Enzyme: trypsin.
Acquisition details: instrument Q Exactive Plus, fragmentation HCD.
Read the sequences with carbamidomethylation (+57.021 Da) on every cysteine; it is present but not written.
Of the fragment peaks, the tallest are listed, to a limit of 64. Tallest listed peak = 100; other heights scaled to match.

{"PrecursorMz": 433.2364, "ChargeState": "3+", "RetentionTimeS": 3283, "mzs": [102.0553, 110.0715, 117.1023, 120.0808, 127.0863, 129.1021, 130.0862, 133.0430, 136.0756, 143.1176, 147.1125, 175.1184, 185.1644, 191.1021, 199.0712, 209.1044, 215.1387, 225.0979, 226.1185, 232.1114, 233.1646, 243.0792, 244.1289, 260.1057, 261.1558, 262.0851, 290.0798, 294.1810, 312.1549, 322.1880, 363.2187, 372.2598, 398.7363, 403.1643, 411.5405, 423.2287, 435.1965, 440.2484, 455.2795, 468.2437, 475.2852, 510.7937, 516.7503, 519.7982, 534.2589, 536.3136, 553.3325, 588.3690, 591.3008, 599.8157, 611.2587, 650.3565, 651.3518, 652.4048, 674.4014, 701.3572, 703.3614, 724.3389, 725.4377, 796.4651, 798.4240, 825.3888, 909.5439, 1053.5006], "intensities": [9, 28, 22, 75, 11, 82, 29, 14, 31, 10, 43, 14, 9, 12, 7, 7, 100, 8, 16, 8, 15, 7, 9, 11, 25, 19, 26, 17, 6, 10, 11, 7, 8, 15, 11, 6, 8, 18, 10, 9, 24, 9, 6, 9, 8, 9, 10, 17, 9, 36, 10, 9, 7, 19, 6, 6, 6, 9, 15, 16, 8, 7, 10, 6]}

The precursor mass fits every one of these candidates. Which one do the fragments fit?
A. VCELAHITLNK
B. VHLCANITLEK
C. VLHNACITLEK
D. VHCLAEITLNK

Best fit: A
Number of matched b and y ions: 13 for A, 2 for B, 2 for C and 5 for D.

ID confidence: 0.99
Matched peaks:
immonium E: 102.0553
immonium H: 110.0715
y1-H2O: 129.1021
y1-NH3: 130.0862
immonium C(cam): 133.0430
y1: 147.1125
a2: 232.1114
y2-NH3: 244.1289
b2: 260.1057
y2: 261.1558
int LAH: 322.1880
y6^2: 363.2187
y7^2: 398.7363
int CEL: 403.1643
y8^2: 455.2795
y4: 475.2852
y9-H2O^2: 510.7937
y9^2: 519.7982
y5: 588.3690
y10-NH3^2: 591.3008
y10^2: 599.8157
y6: 725.4377
y7: 796.4651
y8: 909.5439